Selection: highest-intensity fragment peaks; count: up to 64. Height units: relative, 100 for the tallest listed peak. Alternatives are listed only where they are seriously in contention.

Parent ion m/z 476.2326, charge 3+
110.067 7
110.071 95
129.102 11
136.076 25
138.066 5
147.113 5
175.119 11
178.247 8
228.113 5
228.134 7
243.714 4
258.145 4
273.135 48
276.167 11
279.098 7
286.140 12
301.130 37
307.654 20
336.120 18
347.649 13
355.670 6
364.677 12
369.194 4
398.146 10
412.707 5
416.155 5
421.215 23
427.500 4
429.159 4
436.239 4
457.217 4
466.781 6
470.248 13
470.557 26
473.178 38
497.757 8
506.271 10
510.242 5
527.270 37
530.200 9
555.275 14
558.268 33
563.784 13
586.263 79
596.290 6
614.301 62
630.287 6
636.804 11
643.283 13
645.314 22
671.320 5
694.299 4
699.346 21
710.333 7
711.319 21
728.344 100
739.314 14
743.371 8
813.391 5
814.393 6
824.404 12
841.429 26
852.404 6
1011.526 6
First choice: HYDGLLNSGH(cam)TR
Certainty: very likely
Could also be: none in contention
Theoretical neutral mass: 1425.6749 Da
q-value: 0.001
Protein: Protein translocase subunit SecY (secY, A0A0H5B617)
Organism: Prevotella intermedia
Observed mass: 1425.676 Da
Stretches of unproven order: none
Labelled peaks: 110.071 -> immonium H | 136.076 -> immonium Y | 175.119 -> y1 | 228.134 -> int. LN | 273.135 -> a2 | 276.167 -> y2 | 279.098 -> int. YD | 286.140 -> int. DGL | 301.130 -> b2 | 307.654 -> y5^2 | 336.120 -> int. YDG | 355.670 -> y6-H2O^2 | 364.677 -> y6^2 | 398.146 -> b3-H2O | 412.707 -> y7-NH3^2 | 416.155 -> b3 | 421.215 -> y7^2 | 470.248 -> y3 | 470.557 -> prec-NH3^3 | 473.178 -> b4 | 497.757 -> y9-NH3^2 | 506.271 -> y9^2 | 510.242 -> y4-NH3 | 527.270 -> y4 | 555.275 -> y10-NH3^2 | 558.268 -> a5 | 563.784 -> y10^2 | 586.263 -> b5 | 596.290 -> y5-H2O | 614.301 -> y5 | 636.804 -> y11-NH3^2 | 645.314 -> y11^2 | 699.346 -> b6 | 710.333 -> y6-H2O | 711.319 -> y6-NH3 | 728.344 -> y6 | 813.391 -> b7 | 824.404 -> y7-NH3 | 841.429 -> y7 | 1011.526 -> y9

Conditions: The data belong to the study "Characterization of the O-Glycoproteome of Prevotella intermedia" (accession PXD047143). The material is from Prevotella intermedia ATCC 25611 = DSM 20706. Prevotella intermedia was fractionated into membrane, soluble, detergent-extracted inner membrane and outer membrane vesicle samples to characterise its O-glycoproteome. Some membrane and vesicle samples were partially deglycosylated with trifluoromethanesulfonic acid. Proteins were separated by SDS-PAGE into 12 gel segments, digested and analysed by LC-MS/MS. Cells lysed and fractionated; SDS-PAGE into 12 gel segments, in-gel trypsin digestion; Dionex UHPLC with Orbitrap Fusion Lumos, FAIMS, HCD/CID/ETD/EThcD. Recorded for this sample: strain: ATCC 25611. For digestion, trypsin was used. Source instrument: Orbitrap Fusion Lumos.